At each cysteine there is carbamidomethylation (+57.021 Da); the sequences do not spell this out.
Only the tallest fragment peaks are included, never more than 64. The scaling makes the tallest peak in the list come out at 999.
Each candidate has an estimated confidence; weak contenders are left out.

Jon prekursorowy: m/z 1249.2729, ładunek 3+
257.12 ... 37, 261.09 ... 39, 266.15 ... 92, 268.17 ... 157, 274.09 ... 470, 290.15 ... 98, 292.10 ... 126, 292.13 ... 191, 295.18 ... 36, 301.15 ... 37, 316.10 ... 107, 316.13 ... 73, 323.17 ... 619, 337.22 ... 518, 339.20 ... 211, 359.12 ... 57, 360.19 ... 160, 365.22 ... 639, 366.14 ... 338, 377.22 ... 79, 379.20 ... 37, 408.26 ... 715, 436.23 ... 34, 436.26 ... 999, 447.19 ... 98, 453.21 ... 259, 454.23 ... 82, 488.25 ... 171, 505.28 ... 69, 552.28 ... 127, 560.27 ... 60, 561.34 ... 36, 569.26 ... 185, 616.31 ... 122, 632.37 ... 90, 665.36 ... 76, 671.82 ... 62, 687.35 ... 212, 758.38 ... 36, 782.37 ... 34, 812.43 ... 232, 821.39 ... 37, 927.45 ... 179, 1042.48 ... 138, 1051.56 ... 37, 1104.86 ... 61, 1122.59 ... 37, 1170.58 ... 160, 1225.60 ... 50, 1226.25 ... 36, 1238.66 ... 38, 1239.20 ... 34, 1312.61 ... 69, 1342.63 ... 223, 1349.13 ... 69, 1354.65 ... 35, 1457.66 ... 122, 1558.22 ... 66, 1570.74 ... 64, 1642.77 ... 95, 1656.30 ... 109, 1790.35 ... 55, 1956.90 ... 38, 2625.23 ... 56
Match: APPGIPVYQQAPLQDDVWEALDGDKDDFLVYDR
Confidence: 99%
Modified residues: none; Formula: C170H249N41O55; Calculated mass: 3744.7948 Da; Precursor mass error: +0.6 ppm; Backbone bonds with an ion: 20 of 32; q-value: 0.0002; Measured neutral mass: 3744.797 Da
Matched peaks: {"266.15": "b3", "268.17": "int. PGI", "290.15": "y2", "295.18": "a4", "301.15": "int. GDK", "323.17": "b4", "339.20": "int. PLQ", "359.12": "int. QDD", "360.19": "int. PVY", "365.22": "int. PPGI", "408.26": "a5", "436.26": "b5", "453.21": "y3", "454.23": "int. PLQD", "488.25": "int. PVYQ", "552.28": "y4", "561.34": "int. PPGIPV", "569.26": "int. PLQDD", "616.31": "int. PVYQQ", "632.37": "b7", "665.36": "y5", "671.82": "y11++", "687.35": "int. PVYQQA", "812.43": "y6", "821.39": "y14++", "927.45": "y7", "1042.48": "y8", "1051.56": "b10", "1122.59": "b11", "1170.58": "y9", "1225.60": "y32+++", "1312.61": "y22++", "1342.63": "y11", "1457.66": "y12", "1570.74": "y13", "1956.90": "y16"}

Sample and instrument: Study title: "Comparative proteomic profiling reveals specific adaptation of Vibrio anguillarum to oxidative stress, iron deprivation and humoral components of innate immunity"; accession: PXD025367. Conditions of this sample: organism: Vibrio anguillarum. Protease: trypsin. The instrument was Q Exactive, and the fragmentation method was HCD.